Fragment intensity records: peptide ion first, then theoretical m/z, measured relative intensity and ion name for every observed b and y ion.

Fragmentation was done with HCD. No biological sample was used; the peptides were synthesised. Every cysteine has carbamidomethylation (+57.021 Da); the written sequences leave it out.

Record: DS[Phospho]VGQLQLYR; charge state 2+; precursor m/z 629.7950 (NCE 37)
mz:175.119 int:16.00 label:y1
mz:283.033 int:3.00 label:b2
mz:338.182 int:15.00 label:y2
mz:451.266 int:16.00 label:y3
mz:579.325 int:26.00 label:y4
mz:692.409 int:39.99 label:y5
mz:820.468 int:14.00 label:y6
mz:877.489 int:100.00 label:y7
mz:976.557 int:4.00 label:y8

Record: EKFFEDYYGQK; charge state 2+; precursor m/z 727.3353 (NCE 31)
mz:147.113 int:47.00 label:y1
mz:258.145 int:31.01 label:b2
mz:275.171 int:13.00 label:y2
mz:332.193 int:39.99 label:y3
mz:405.213 int:23.00 label:b3
mz:495.256 int:24.00 label:y4
mz:658.320 int:31.01 label:y5
mz:681.324 int:10.00 label:b5
mz:773.346 int:32.01 label:y6
mz:796.351 int:14.00 label:b6
mz:902.389 int:35.01 label:y7
mz:959.415 int:14.00 label:b7
mz:1049.457 int:58.01 label:y8
mz:1179.499 int:14.00 label:b9
mz:1196.526 int:100.00 label:y9
mz:1307.558 int:13.00 label:b10

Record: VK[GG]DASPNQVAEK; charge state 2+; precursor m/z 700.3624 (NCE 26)
mz:147.113 int:6.00 label:y1
mz:276.155 int:7.00 label:y2
mz:342.214 int:22.00 label:b2
mz:347.193 int:16.00 label:y3
mz:446.261 int:6.00 label:y4
mz:457.241 int:14.00 label:b3
mz:477.736 int:3.00 label:b8(2+)
mz:528.278 int:10.00 label:b4
mz:574.320 int:3.00 label:y5
mz:615.310 int:20.00 label:b5
mz:627.310 int:2.00 label:b11(2+)
mz:650.828 int:37.01 label:y11(2+)
mz:785.415 int:40.99 label:y7
mz:872.447 int:30.00 label:y8
mz:943.484 int:27.00 label:y9
mz:954.464 int:4.00 label:b8
mz:1053.532 int:14.00 label:b9
mz:1058.511 int:100.00 label:y10
mz:1124.569 int:6.00 label:b10
mz:1253.612 int:5.00 label:b11

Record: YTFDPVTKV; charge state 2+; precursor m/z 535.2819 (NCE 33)
mz:118.086 int:2.00 label:y1
mz:246.181 int:22.00 label:y2
mz:265.118 int:35.01 label:b2
mz:272.179 int:8.00 label:y5(2+)
mz:347.229 int:37.01 label:y3
mz:446.297 int:3.00 label:y4
mz:527.214 int:5.00 label:b4
mz:543.350 int:100.00 label:y5
mz:658.377 int:18.01 label:y6
mz:805.445 int:37.01 label:y7
mz:906.493 int:23.00 label:y8

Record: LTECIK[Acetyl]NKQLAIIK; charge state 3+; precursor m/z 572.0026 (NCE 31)
mz:147.113 int:34.01 label:y1
mz:187.144 int:33.01 label:y3(2+)
mz:215.139 int:22.00 label:b2
mz:260.197 int:27.00 label:y2
mz:373.281 int:7.00 label:y3
mz:444.318 int:7.00 label:y4
mz:549.356 int:14.00 label:y9(2+)
mz:557.402 int:4.00 label:y5
mz:579.303 int:7.00 label:b9(2+)
mz:685.913 int:50.98 label:y11(2+)
mz:750.434 int:79.00 label:y12(2+)
mz:800.958 int:100.00 label:y13(2+)
mz:927.599 int:6.00 label:y8
mz:1097.704 int:15.00 label:y9
mz:1341.719 int:6.00 label:b11

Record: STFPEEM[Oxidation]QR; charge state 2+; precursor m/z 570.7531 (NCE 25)
mz:189.087 int:9.00 label:b2
mz:336.155 int:3.00 label:b3
mz:403.179 int:96.00 label:y6(2+)
mz:450.213 int:2.00 label:y3
mz:476.713 int:75.98 label:y7(2+)
mz:562.251 int:2.00 label:b5
mz:579.255 int:5.00 label:y4
mz:708.298 int:7.00 label:y5
mz:805.351 int:100.00 label:y6
mz:952.419 int:14.00 label:y7

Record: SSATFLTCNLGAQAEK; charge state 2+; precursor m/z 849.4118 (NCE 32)
mz:147.113 int:10.00 label:y1
mz:175.071 int:11.00 label:b2
mz:246.108 int:11.00 label:b3
mz:276.155 int:8.00 label:y2
mz:347.156 int:14.00 label:b4
mz:347.193 int:17.00 label:y3
mz:475.251 int:16.00 label:y4
mz:494.225 int:8.00 label:b5
mz:546.288 int:16.00 label:y5
mz:603.310 int:52.00 label:y6
mz:607.309 int:5.00 label:b6
mz:708.356 int:2.00 label:b7
mz:716.394 int:20.00 label:y7
mz:830.437 int:24.00 label:y8
mz:990.467 int:46.00 label:y9
mz:1091.515 int:100.00 label:y10
mz:1095.514 int:2.00 label:b10
mz:1204.599 int:56.01 label:y11
mz:1351.667 int:24.00 label:y12
mz:1452.715 int:6.00 label:y13
mz:1523.752 int:1.00 label:y14

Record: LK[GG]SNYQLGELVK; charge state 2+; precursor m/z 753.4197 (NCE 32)
mz:147.113 int:13.00 label:y1
mz:246.181 int:12.00 label:y2
mz:356.229 int:18.01 label:b2
mz:359.265 int:11.00 label:y3
mz:424.717 int:1.00 label:b6(2+)
mz:443.261 int:8.00 label:b3
mz:488.308 int:5.00 label:y4
mz:509.769 int:1.00 label:b8(2+)
mz:545.329 int:26.00 label:y5
mz:574.291 int:3.00 label:b9(2+)
mz:658.413 int:18.01 label:y6
mz:696.878 int:21.00 label:y11(2+)
mz:720.367 int:4.00 label:b5
mz:786.472 int:12.00 label:y7
mz:848.426 int:6.00 label:b6
mz:949.535 int:16.00 label:y8
mz:961.510 int:4.00 label:b7
mz:1018.532 int:2.00 label:b8
mz:1063.578 int:18.99 label:y9
mz:1147.574 int:8.00 label:b9
mz:1150.610 int:100.00 label:y10
mz:1260.658 int:3.00 label:b10
mz:1359.727 int:1.00 label:b11
mz:1392.748 int:2.00 label:y11